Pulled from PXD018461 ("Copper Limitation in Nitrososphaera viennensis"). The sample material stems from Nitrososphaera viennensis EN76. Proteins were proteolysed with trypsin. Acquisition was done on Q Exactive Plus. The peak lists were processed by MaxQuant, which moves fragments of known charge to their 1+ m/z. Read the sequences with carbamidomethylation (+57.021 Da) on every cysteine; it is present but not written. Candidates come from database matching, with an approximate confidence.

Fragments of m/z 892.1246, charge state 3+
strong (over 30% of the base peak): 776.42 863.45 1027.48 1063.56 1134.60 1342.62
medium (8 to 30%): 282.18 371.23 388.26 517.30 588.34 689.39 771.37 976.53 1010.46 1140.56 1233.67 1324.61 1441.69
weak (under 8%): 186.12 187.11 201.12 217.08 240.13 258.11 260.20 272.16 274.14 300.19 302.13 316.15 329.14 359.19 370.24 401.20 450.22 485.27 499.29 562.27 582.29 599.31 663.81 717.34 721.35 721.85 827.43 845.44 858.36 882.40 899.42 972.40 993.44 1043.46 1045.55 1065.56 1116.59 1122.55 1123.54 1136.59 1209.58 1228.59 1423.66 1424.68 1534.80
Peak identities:
187.11,b2
201.12,int. SL
258.11,int. EQ
260.20,y2
272.16,int. SLA
282.18,b3-H2O
300.19,b3
302.13,int. SDV
316.15,int. LSD
329.14,int. AEQ
359.19,int. ASIS
370.24,y3-H2O
371.23,b4
388.26,y3
401.20,int. SDVV
485.27,b5
499.29,y4-H2O
517.30,y4
582.29,b6-NH3
588.34,y5
599.31,b6
689.39,y6
771.37,b8
776.42,y7
845.44,y8-H2O
863.45,y8
882.40,b9-NH3
899.42,b9
976.53,y9
1010.46,b10-NH3
1027.48,b10
1045.55,y10-H2O
1063.56,y10
1116.59,y11-H2O
1122.55,b11-H2O
1123.54,b11-NH3
1134.60,y11
1140.56,b11
1209.58,b12-H2O
1233.67,y12
1324.61,b13-H2O
1342.62,b13
1424.68,b14-NH3
1441.69,b14
1534.80,y15
Call: VSLANNGDQQLSDVVASISSTAEQIK
Probability: 0.99
Next best: none in contention
Chemical formula: C111H188N32O44
Calculated monoisotopic mass: 2673.3457 Da
Error: +2.3 ppm
Matched intensity: 92%
Order taken from the database: V1-S2, G7-D8, S12-D13, I25-K26